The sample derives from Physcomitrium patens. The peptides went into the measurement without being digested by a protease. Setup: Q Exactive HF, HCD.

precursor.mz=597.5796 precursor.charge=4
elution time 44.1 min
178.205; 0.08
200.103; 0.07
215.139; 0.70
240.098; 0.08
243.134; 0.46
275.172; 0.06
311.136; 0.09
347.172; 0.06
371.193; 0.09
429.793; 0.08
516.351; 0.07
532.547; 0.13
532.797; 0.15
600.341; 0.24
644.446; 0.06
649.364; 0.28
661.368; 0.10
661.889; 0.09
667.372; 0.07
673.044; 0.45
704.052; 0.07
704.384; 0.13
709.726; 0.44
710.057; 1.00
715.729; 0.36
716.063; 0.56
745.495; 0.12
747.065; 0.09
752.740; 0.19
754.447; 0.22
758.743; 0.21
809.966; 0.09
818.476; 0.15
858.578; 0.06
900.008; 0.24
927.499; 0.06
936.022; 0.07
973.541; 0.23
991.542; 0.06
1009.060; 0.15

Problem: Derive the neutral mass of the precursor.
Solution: 2386.289 Da, found by subtracting 1.00728 from the m/z and multiplying the difference by 4.

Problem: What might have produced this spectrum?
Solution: LEQAFYQGKYTAEITKKLKQ, 99%

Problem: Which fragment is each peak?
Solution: [(275.172, "y2"), (516.351, "y4"), (644.446, "y5"), (745.495, "y6"), (858.578, "y7"), (429.793, "y7^2"), (661.889, "y11^2"), (754.447, "y13^2"), (818.476, "y14^2"), (900.008, "y15^2"), (600.341, "y15^3"), (973.541, "y16^2"), (649.364, "y16^3"), (1009.060, "y17^2"), (673.044, "y17^3"), (715.729, "y18^3"), (758.743, "y19^3"), (243.134, "b2"), (371.193, "b3"), (809.966, "y14-17^2"), (215.139, "a2"), (200.103, "int QA"), (347.172, "int QAF"), (716.063, "y18^3 13C")]

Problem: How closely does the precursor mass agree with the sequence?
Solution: The mass error is -0.1 ppm, as the calculated m/z is 597.5797.

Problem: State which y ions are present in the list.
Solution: y2, y4, y5, y6, y7, y11, y13, y14, y15, y16, y17, y18 and y19.

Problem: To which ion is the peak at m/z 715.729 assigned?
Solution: Ion y18^3 is the peak at m/z 715.729: the last 18 residues (QAFYQGKYTAEITKKLKQ), charge 3+.

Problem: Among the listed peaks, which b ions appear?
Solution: b2 and b3.